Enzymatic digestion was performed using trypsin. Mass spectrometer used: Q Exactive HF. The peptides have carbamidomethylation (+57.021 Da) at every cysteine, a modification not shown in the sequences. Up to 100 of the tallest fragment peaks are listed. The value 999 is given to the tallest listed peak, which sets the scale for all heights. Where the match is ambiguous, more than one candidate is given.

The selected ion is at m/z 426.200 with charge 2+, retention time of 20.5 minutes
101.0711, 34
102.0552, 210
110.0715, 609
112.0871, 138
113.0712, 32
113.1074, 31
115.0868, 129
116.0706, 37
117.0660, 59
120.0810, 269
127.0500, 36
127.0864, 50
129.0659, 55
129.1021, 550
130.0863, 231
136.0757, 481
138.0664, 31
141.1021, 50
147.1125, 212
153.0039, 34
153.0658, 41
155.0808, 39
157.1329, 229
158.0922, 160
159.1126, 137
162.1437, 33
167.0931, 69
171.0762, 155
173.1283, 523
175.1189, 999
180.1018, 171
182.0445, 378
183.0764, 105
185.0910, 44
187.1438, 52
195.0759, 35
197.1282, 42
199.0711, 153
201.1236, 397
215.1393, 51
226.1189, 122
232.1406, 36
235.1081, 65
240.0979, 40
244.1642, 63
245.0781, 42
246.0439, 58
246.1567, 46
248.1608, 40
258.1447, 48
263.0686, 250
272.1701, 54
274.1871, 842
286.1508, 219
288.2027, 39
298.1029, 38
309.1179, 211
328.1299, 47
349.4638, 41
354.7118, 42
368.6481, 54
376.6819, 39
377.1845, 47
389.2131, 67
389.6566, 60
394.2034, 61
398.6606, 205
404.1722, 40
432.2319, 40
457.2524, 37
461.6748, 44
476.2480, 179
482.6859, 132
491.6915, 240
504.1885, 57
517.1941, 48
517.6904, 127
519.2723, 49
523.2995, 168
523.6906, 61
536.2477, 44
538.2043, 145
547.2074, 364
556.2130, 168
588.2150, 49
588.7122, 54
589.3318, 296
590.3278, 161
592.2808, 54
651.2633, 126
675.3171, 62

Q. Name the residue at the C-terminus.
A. Arginine (R)

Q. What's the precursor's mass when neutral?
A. It comes to 850.385 Da, via (m/z − 1.00728) × 2.

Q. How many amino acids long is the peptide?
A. Number of residues: 7.

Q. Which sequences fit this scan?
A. DM(+15.99)LSDVR 0.99

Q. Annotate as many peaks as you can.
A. 175.1189: y1 | 274.1871: y2 | 389.2131: y3 | 476.2480: y4 | 589.3318: y5 | 263.0686: b2 | 158.0922: y1-NH3 | 199.0711: b2-CH4SO | 394.2034: p-CH4SO++ | 112.0871: imm. R-NH3